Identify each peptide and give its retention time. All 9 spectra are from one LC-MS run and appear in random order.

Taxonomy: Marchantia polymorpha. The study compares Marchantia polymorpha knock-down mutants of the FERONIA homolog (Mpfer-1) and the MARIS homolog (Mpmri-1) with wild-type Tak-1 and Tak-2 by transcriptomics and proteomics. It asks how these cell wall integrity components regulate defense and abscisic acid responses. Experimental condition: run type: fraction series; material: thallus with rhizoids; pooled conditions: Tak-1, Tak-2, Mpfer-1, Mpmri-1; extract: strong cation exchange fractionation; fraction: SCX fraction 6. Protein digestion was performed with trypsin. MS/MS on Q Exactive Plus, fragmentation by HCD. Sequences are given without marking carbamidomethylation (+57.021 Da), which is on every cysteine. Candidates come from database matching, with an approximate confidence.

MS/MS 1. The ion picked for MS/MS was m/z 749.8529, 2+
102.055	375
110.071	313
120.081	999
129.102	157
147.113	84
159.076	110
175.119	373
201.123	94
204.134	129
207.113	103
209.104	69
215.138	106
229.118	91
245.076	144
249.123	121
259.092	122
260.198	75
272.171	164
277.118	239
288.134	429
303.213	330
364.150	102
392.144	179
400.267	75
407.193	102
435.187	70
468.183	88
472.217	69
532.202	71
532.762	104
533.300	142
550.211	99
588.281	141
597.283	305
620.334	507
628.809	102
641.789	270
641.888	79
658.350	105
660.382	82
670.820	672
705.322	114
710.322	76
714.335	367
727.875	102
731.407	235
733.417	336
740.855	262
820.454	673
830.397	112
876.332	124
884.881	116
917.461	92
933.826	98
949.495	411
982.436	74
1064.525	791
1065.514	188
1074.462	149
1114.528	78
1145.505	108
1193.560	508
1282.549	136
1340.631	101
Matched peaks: y1 +R (175.119) | y2 +K (303.213) | y4 +TE (533.300) | y5 +S (620.334) | y6 +L (733.417) | y7 +S (820.454) | y8 +E (949.495) | y9 +D (1064.525) | y9++ (532.762) | y10 +E (1193.560) | y10++ (597.283) | y11 +F (1340.631) | y11++ (670.820) | y12++ +S (714.335) | b2 +AS (159.076) | b4 +FE (435.187) | b5 +D (550.211) | y10-H2O++ (588.281) | y12-H2O++ (705.322) | b3-H2O (288.134) | b5-H2O (532.202) | a4 (407.193) | precursor-H2O++ (740.855) | int. SL (201.123) | int. ED (245.076) | int. FE-CO (249.123) | int. FE (277.118) | int. SFE (364.150) | int. FED (392.144) | imm. E (102.055) | imm. F (120.081)
Best candidate: ASFEDESLSTEKR
Reliability: near certain, 99%
Retention time: 39.3 min

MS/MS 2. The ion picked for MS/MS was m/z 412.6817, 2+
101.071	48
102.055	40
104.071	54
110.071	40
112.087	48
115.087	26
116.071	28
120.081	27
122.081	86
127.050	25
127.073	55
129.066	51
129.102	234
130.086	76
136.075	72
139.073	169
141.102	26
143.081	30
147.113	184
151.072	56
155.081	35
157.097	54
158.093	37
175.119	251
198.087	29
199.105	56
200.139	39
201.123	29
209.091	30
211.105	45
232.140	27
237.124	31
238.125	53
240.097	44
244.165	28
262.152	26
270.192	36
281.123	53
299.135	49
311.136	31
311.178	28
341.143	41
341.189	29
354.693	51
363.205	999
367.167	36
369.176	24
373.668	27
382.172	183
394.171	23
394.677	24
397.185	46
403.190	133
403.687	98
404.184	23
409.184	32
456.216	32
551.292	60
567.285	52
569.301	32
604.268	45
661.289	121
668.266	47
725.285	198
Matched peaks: y1 +R (175.119) | y2 +S (262.152) | y3 +M[Oxidation] (409.184) | y6 +GSD (668.266) | y7 +G (725.285) | b2 +VG (157.097) | y1-NH3 (158.093) | y6-CH4SO (604.268) | y7-CH4SO (661.289) | a2 (129.102) | imm. R-NH3 (112.087)
Best candidate: VGGSDM[Oxidation]SR
Reliability: near certain, 98%
Retention time: 8.6 min

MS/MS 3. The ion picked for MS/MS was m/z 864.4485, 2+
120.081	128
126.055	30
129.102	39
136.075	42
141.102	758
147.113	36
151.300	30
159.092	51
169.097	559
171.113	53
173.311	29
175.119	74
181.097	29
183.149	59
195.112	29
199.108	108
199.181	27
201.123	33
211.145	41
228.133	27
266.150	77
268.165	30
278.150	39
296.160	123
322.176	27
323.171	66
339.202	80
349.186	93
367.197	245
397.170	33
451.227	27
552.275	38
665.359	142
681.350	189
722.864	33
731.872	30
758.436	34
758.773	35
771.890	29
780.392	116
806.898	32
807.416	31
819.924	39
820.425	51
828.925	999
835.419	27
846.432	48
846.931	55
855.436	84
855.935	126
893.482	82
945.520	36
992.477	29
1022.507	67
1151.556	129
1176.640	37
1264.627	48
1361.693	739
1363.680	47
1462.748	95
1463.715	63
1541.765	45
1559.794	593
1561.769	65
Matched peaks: y1 +R (175.119) | y3 +FE (451.227) | y4 +T (552.275) | y5 +L (665.359) | y6 +D (780.392) | y8 +EL (1022.507) | y9 +E (1151.556) | y11 +PL (1361.693) | y11++ (681.350) | y12 +T (1462.748) | y12++ (731.872) | y13 +P (1559.794) | y14++ +P (828.925) | b2 +AP (169.097) | b3 +P (266.150) | b4 +T (367.197) | b8 (835.419) | y12-H2O++ (722.864) | y13-NH3++ (771.890) | y14-H2O++ (819.924) | b4-H2O (349.186) | a2 (141.102) | a4 (339.202) | precursor-H2O++ (855.436) | precursor-NH3++ (855.935) | int. PT-CO (171.113) | int. PT-H2O (181.097) | int. PL-CO (183.149) | int. PP (195.112) | int. PT (199.108) | int. PL (211.145) | int. PPT-H2O (278.150) | int. PPT (296.160) | imm. F (120.081) | y14-H2O++ isotope (820.425)
Best candidate: APPTPLEELDLTFER
Reliability: near certain, 99%
Retention time: 92.5 min

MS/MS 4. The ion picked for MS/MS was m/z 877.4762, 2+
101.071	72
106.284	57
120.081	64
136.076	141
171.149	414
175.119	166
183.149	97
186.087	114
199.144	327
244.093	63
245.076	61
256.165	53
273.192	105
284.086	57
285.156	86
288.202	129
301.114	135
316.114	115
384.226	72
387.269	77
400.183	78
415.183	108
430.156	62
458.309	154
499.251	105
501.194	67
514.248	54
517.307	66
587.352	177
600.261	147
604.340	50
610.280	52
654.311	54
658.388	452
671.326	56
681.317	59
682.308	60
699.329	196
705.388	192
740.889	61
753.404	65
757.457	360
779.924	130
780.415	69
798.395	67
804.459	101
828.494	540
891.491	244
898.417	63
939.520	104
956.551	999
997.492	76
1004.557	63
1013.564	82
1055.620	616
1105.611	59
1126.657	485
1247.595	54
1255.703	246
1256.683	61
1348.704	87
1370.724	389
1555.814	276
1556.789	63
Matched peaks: y1 +R (175.119) | y2 +L (288.202) | y3 +V (387.269) | y4 +A (458.309) | y5 +E (587.352) | y6 +A (658.388) | y7 +V (757.457) | y8 +A (828.494) | y9 +Q (956.551) | y10 +V (1055.620) | y11 +A (1126.657) | y12 +E (1255.703) | y13 +D (1370.724) | y15 +GQ (1555.814) | b2 +VV (199.144) | b3 +G (256.165) | b4 +Q (384.226) | b5 +D (499.251) | b7 +EA (699.329) | b8 +V (798.395) | b10 +QA (997.492) | y9-NH3 (939.520) | y14-H2O++ (740.889) | b6-H2O (610.280) | b7-H2O (681.317) | b7-NH3 (682.308) | a2 (171.149) | int. GQ (186.087) | int. QD (244.093) | int. DE (245.076) | int. VGQ (285.156) | int. GQD (301.114) | int. DEA (316.114) | int. VGQD (400.183) | int. DEAV (415.183) | int. GQDE (430.156) | imm. Q (101.071)
Best candidate: VVGQDEAVQAVAEAVLR
Reliability: near certain, 99%
Retention time: 89.5 min

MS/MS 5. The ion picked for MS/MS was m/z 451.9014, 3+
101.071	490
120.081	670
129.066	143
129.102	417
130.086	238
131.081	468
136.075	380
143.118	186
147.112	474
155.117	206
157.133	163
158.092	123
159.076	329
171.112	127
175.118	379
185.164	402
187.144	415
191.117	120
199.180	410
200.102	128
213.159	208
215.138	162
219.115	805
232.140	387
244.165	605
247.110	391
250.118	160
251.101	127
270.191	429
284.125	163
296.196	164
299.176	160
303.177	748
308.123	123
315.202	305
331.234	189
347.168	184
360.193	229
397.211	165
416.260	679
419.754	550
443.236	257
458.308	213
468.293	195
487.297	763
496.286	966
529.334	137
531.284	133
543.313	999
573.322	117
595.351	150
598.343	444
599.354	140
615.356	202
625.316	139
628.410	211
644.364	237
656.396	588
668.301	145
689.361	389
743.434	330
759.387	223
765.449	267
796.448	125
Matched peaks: y1 +R (175.118) | y2 +G (232.140) | y3 +A (303.177) | y4 +I (416.260) | y5 +A (487.297) | y6 +Q (615.356) | b2 +FA (219.115) | b3 +Q (347.168) | b6 +YTG (668.301) | y1-NH3 (158.092) | a2 (191.117) | imm. Q (101.071) | imm. F (120.081) | imm. Y (136.075)
Best candidate: FAQYTGAQAIAGR
Reliability: near certain, 99%
Further peaks fit a co-eluting peptide: RLPEVDDTIAPK/3 at m/z 451.92, with y1 (147.112) | y2 (244.165) | b2 (270.191) | y3 (315.202) | b4 (496.286) | y5 (529.334) | b5 (595.351) | y6 (644.364) | y7 (759.387)
Retention time: 53.7 min

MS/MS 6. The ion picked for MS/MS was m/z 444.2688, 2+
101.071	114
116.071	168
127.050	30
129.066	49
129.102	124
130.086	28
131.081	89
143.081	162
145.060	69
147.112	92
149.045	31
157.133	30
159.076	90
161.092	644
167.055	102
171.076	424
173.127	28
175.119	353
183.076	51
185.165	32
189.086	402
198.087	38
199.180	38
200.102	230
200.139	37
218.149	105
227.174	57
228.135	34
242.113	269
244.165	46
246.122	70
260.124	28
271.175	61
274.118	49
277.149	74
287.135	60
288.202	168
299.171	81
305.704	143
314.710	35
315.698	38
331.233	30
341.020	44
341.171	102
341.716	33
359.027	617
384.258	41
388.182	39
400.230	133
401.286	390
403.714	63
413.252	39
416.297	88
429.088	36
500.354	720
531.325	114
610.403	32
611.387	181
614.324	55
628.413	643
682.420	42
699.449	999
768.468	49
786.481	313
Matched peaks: y1 +R (175.119) | y2 +L (288.202) | y3 +I (401.286) | y4 +V (500.354) | y5 +Q (628.413) | y5++ (314.710) | y6 +A (699.449) | y7 +S (786.481) | b2 +TS (189.086) | b3 +A (260.124) | b4 +Q (388.182) | y2-NH3 (271.175) | y3-NH3 (384.258) | y5-NH3 (611.387) | y6-NH3 (682.420) | y6-NH3++ (341.716) | y7-H2O (768.468) | b2-H2O (171.076) | b3-H2O (242.113) | a2 (161.092) | int. SA-CO (131.081) | int. SA (159.076) | int. IL-CO (199.180) | int. AQ (200.102) | int. QV-CO (200.139) | int. IL (227.174) | int. QV (228.135) | int. SAQ (287.135) | int. AQV (299.171) | imm. Q (101.071)
Best candidate: TSAQVILR
Reliability: near certain, 99%
Retention time: 36.8 min

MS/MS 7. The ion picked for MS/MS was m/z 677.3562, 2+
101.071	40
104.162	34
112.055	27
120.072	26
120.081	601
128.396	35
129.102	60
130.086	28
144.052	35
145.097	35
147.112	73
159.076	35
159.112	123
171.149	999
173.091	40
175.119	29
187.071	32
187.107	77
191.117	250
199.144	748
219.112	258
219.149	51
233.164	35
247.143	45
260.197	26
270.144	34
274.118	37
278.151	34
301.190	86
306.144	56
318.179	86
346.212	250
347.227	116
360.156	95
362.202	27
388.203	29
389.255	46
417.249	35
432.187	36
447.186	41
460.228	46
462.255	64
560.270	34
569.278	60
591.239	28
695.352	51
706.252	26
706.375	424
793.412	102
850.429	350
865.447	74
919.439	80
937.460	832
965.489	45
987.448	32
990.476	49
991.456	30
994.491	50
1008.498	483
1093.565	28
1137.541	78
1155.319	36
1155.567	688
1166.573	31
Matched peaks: y1 +K (147.112) | y2 +L (260.197) | y3 +S (347.227) | y4 +D (462.255) | y6 +PF (706.375) | y7 +S (793.412) | y8 +G (850.429) | y9 +S (937.460) | y10 +A (1008.498) | y11 +F (1155.567) | b2 +VV (199.144) | b3 +F (346.212) | b4 +A (417.249) | y1-H2O (129.102) | y1-NH3 (130.086) | y7-H2O++ (388.203) | y9-H2O++ (460.228) | y11-H2O++ (569.278) | a2 (171.149) | a4 (389.255) | int. AS (159.076) | int. FA-CO (191.117) | int. FA (219.112) | int. VF-CO (219.149) | int. VF (247.143) | int. FAS (306.144) | int. VFA (318.179) | int. PFD (360.156) | int. SPFD (447.186) | int. PFDSL (560.270) | imm. F (120.081)
Best candidate: VVFASGSPFDSLK
Reliability: near certain, 99%
Retention time: 80.7 min

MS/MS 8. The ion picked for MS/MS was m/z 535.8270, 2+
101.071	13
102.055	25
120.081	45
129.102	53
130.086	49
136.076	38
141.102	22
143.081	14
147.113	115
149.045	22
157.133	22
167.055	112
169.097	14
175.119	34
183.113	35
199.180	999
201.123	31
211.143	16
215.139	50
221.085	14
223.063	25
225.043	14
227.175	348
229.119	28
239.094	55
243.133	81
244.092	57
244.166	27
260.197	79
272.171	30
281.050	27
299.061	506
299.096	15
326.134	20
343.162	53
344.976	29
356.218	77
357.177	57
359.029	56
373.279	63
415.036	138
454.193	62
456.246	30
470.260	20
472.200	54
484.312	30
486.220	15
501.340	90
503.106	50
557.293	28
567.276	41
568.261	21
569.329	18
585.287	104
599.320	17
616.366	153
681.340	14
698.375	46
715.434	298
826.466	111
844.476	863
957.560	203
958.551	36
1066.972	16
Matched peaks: y1 +K (147.113) | y2 +L (260.197) | y3 +L (373.279) | y4 +Q (501.340) | y5 +D (616.366) | y6 +V (715.434) | y7 +E (844.476) | y8 +L (957.560) | b2 +LL (227.175) | b3 +E (356.218) | b6 +VDQ (698.375) | y1-H2O (129.102) | y1-NH3 (130.086) | y4-NH3 (484.312) | y7-H2O (826.466) | b6-NH3 (681.340) | a2 (199.180) | int. EV-CO (201.123) | int. LE-CO (215.139) | int. EV (229.119) | int. LE (243.133) | int. DQ (244.092) | int. VDQ (343.162) | int. DQL (357.177) | int. VDQL (456.246) | int. DQLL (470.260) | int. EVDQ (472.200) | imm. Q (101.071) | imm. E (102.055)
Best candidate: LLEVDQLLK
Reliability: near certain, 99%
Retention time: 82.5 min

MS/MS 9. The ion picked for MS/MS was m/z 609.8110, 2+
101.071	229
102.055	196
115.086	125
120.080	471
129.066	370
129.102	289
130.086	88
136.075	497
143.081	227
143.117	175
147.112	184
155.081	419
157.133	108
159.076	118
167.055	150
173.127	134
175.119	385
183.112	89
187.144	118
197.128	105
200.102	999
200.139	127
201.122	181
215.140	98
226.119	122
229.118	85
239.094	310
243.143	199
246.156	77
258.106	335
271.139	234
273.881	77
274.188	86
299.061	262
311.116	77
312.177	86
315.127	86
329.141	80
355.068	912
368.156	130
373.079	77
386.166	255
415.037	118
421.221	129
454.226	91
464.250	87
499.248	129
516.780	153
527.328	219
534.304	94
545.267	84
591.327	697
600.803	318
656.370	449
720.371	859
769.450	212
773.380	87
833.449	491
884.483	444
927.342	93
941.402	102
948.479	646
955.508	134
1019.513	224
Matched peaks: y1 +R (175.119) | y2 +V (274.188) | y3 +M[Oxidation] (421.221) | y4 +L (534.304) | y5 +G (591.327) | y6 +E (720.371) | y7 +I (833.449) | y8 +D (948.479) | y9 +A (1019.513) | b2 +GA (129.066) | b3 +A (200.102) | b4 +A (271.139) | b5 +D (386.166) | b6 +I (499.248) | y5-CH4SO (527.328) | y6-CH4SO (656.370) | y7-CH4SO (769.450) | y8-CH4SO (884.483) | b5-H2O (368.156) | a2 (101.071) | a4 (243.143) | precursor-H2O++ (600.803) | int. AA-CO (115.086) | int. AA (143.081) | int. DI-CO (201.122) | int. DI (229.118) | int. AAD (258.106) | imm. E (102.055)
Best candidate: GAAADIEGLM[Oxidation]VR
Reliability: near certain, 99%
Retention time: 64.2 min